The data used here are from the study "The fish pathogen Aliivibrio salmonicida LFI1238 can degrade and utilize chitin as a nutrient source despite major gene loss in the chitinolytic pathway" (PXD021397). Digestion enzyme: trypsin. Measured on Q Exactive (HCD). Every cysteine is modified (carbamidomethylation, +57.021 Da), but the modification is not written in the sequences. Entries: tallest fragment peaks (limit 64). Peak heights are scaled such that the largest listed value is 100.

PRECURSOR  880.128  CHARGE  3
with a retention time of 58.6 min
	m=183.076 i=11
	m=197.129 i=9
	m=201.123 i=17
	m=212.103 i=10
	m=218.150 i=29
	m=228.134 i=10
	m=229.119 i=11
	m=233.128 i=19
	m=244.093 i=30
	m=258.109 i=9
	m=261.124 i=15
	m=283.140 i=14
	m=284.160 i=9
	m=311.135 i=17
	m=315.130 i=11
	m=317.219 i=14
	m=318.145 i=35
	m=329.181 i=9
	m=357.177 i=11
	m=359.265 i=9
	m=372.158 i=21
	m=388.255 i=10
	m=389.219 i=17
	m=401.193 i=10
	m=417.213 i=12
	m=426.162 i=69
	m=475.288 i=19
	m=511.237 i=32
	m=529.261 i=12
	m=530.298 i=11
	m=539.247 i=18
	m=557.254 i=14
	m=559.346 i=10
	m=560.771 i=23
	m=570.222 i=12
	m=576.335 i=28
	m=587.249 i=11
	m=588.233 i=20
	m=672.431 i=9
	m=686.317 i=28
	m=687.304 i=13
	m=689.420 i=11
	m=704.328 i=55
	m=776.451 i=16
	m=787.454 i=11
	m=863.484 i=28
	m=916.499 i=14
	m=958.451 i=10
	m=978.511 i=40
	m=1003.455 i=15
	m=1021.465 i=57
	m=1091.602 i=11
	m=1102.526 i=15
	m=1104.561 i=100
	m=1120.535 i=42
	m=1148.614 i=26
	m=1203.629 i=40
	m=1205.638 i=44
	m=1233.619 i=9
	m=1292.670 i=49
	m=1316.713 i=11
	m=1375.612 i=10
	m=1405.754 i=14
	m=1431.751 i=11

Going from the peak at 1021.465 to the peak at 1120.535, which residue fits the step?
The spacing of 99.070 matches valine (V), whose residue mass is 99.068.

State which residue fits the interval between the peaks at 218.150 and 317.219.
The residue mass of valine (V) is 99.068, which matches the gap of 99.069.

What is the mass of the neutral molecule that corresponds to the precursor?
2637.362 Da [(m/z − 1.00728) × 3].

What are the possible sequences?
QLM[Oxidation]TDVPYGVLLSGGLDSSITSAVAK
Confidence: 0.99

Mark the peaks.
y2 218.150, y3 317.219, y4 388.255, y5 475.288, y6 576.335, y7 689.420, y8 776.451, y9 863.484, y10 978.511, y11 1091.602, y12 1148.614, y13 1205.638, y14 1292.670, y15 1405.754, b6 704.328, b9 1021.465, b10 1120.535, b11 1233.619, y2-NH3 201.123, b3-NH3 372.158, b5-H2O 587.249, b5-NH3 588.233, b6-H2O 686.317, b6-NH3 687.304, b9-H2O 1003.455, b10-H2O 1102.526, internal VP 197.129, internal GGL 228.134, internal LD 229.119, internal PY-CO 233.128, internal PY 261.124, internal PYG 318.145, internal SAVA 329.181, internal VPYG 417.213, internal PYGVL 530.298
Likely co-fragmented peptide: EAGADLVGMEDLAELVK/2 at m/z 880.44, with b3 258.109, y3 359.265, b6 557.254, y5 559.346, y6 672.431, y7 787.454, y8 916.499, y10 1104.561, y11 1203.629, y12 1316.713